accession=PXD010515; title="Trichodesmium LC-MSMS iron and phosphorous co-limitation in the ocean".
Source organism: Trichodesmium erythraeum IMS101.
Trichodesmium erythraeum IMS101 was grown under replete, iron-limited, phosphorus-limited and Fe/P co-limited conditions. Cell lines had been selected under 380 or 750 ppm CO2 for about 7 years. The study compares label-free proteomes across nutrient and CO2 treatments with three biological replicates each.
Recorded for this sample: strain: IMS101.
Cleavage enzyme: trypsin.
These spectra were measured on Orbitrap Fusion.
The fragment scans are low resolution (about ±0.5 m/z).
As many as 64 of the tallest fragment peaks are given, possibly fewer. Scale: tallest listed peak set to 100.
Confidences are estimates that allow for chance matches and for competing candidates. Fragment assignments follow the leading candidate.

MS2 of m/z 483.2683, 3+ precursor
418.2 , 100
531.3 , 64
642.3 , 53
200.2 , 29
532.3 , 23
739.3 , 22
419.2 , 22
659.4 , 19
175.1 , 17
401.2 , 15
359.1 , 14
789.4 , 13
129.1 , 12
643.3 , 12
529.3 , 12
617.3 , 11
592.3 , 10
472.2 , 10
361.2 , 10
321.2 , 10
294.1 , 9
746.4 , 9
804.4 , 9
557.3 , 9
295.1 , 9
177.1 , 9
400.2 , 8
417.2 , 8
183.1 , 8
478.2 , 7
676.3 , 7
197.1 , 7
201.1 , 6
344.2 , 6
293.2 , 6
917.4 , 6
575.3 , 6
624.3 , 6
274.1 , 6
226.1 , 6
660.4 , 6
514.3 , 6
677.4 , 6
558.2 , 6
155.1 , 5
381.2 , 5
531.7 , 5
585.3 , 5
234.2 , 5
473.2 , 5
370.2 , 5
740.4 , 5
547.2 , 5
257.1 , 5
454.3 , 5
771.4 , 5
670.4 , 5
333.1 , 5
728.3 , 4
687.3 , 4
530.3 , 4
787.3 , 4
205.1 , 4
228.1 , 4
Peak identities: 175.1 y(1); 274.1 y(2); 293.2 b(5)^2; 344.2 y(3)-17; 361.2 y(3); 400.2 y(4)-18; 401.2 y(4)-17; 418.2 y(4); 419.2 y(4) 13C; 454.3 b(4)-18; 472.2 b(4); 514.3 y(5)-17; 531.3 y(5); 585.3 b(5); 624.3 b(6)-18; 642.3 b(6); 643.3 b(6) 13C; 659.4 y(6); 660.4 y(6) 13C; 771.4 b(7)-18; 789.4 b(7); 917.4 b(8)
Putative peptide: IKDDIGFQLGSVR
Reliability: 98%
Also possible: none
PTMs: none
Monoisotopic mass: 1446.7831 Da
Precursor error: -0.0 ppm
Matched intensity: 54%
Organism: Trichodesmium erythraeum
Residues whose order the peaks leave open: I1-D4